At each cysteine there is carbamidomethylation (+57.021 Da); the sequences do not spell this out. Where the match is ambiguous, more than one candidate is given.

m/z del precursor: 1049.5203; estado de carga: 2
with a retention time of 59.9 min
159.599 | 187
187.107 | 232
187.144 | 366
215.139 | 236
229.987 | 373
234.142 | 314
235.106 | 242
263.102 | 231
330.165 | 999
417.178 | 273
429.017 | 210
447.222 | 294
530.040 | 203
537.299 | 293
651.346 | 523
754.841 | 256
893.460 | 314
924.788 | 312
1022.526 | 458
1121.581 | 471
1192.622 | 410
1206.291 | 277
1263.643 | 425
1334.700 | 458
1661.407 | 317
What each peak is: y2 = 234.142 | y5 = 537.299 | y6 = 651.346 | y8 = 893.460 | y9 = 1022.526 | y10 = 1121.581 | y11 = 1192.622 | y12 = 1263.643 | y13 = 1334.700 | b2 = 215.139 | b3 = 330.165 | a2 = 187.144 | VS internal = 187.107 | DF-CO internal = 235.106 | DF internal = 263.102 | LDFA internal = 447.222
Candidate sequences:
1) TLDFADTAAAVEEINGFVSK (prob. 99%)
PTMs: none; Precursor mass error: -0.3 ppm; Matched intensity: 72%; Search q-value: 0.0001; Species: Toxoplasma gondii; Precursor neutral mass: 2097.026 Da; Order not shown by the fragments: T1-L2, F4-T7, E13-I14, G16-V18, S19-K20

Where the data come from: The origin of the sample is Toxoplasma gondii GT1. Cleaved with trypsin. Instrument: Q Exactive Plus.